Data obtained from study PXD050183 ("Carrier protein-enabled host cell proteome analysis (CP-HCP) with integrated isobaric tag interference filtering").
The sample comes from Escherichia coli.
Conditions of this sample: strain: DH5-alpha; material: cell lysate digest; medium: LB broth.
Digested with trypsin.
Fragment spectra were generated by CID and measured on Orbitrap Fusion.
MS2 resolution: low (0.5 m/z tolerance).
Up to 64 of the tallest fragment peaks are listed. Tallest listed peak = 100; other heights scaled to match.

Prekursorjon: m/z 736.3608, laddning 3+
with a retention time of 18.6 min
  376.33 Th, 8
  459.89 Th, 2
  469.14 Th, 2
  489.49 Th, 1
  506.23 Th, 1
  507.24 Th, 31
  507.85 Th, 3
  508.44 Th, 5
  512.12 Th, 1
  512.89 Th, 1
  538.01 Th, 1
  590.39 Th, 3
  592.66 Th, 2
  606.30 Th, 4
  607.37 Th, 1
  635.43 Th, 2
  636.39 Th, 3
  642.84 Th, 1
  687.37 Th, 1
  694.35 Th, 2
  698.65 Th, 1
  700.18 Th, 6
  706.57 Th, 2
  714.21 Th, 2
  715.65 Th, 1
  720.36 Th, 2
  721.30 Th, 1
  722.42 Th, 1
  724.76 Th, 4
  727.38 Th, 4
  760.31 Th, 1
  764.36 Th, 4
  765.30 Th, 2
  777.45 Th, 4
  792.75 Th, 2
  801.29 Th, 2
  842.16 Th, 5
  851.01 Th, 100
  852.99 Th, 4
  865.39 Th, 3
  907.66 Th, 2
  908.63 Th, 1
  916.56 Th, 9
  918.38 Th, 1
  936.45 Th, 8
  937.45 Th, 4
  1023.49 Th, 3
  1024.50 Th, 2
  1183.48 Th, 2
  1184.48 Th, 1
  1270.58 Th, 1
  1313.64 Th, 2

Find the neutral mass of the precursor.
Result 2206.061 Da; calc: (m/z − 1.00728) × 3.

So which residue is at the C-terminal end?
K, that is, lysine.

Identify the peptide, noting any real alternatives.
[TMT6plex]-YEEITASC[Carbamidomethyl]SC[Carbamidomethyl]GNVMK[TMT6plex]
Probability: 99%
Also possible: none

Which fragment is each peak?
376.33 -> y(1) | 507.24 -> y(2) | 606.30 -> y(3) | 607.37 -> y(3) iso1 | 636.39 -> y(9)^2+ | 764.36 -> b(4) | 765.30 -> b(4) iso1 | 777.45 -> y(5) | 851.01 -> b(13)^2+ | 865.39 -> b(5) | 916.56 -> b(14)^2+ | 936.45 -> b(6) | 1023.49 -> b(7) | 1183.48 -> b(8) | 1270.58 -> b(9)

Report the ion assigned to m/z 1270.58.
That's b(9) at m/z 1270.58, in other words the first 9 residues (YEEITASCS), charge 1+.

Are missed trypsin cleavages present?
Zero.

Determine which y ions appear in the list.
y1, y2, y3, y5 and y9.

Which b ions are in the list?
b4, b5, b6, b7, b8, b9, b13 and b14.